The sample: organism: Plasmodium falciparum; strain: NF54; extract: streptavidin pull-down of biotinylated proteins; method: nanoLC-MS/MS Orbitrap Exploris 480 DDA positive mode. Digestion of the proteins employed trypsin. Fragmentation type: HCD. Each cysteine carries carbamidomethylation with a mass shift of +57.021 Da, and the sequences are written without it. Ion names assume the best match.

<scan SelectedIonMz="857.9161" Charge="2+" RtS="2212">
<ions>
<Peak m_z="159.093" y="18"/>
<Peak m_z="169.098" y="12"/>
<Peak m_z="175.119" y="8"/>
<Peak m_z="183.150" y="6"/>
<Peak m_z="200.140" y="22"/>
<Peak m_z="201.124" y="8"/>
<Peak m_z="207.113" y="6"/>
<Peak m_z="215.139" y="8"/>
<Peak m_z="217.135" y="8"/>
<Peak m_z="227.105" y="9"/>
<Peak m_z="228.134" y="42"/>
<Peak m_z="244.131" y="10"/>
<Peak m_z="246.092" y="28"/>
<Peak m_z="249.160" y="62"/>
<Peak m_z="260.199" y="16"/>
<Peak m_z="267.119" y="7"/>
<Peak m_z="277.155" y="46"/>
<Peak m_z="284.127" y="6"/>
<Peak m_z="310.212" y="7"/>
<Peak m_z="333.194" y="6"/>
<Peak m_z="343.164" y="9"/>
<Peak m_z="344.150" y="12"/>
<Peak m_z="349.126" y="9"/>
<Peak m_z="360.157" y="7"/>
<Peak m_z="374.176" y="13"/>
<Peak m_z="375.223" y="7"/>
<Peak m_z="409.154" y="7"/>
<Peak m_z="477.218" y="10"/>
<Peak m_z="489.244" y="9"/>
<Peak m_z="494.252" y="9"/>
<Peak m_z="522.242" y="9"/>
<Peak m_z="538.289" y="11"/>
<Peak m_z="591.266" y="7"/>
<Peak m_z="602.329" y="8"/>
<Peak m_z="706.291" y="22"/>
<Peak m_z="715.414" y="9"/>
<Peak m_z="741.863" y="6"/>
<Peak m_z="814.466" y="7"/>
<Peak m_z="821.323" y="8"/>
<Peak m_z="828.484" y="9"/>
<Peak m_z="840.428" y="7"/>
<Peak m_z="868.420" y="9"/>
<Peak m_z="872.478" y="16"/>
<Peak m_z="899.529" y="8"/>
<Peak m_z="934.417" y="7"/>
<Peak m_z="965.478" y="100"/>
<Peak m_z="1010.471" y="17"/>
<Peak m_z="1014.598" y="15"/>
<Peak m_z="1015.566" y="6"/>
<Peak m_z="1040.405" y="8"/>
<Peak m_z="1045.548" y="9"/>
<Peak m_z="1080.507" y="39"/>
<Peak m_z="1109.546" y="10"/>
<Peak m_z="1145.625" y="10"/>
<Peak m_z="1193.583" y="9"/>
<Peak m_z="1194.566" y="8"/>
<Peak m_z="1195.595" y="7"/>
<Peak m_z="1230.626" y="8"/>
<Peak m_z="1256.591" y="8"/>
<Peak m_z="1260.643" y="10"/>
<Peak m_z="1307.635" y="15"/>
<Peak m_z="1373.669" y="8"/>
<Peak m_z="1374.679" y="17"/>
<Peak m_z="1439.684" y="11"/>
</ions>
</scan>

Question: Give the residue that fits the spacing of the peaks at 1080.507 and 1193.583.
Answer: The gap is 113.076, which matches leucine or isoleucine (L/I), residue mass 113.084.

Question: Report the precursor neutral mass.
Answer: (m/z − 1.00728) × 2 = 1713.818 Da.

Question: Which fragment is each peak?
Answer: 260.199 (y2 +IK) | 375.223 (y3 +D) | 538.289 (y4 +Y) | 868.420 (y7 +CGL) | 965.478 (y8 +P) | 1080.507 (y9 +D) | 1193.583 (y10 +I) | 1307.635 (y11 +N) | 277.155 (b2 +LY) | 522.242 (b4 +MN) | 249.160 (a2) | 343.164 (int. NID) | 409.154 (int. YMN) | 706.291 (int. PCGLYD)

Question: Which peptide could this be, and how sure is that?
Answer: LYMNIDPCGLYDIK (prob. 99%)

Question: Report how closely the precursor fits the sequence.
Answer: The error is +4.1 ppm relative to the theoretical m/z of 857.9126.

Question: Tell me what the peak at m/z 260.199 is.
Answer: The signal at m/z 260.199 is annotated y2: the last 2 residues (IK), charge 1+.

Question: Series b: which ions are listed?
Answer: b2 and b4.

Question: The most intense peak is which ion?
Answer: The peak at m/z 965.478 comes from y8, that is, the last 8 residues (PCGLYDIK), charge 1+.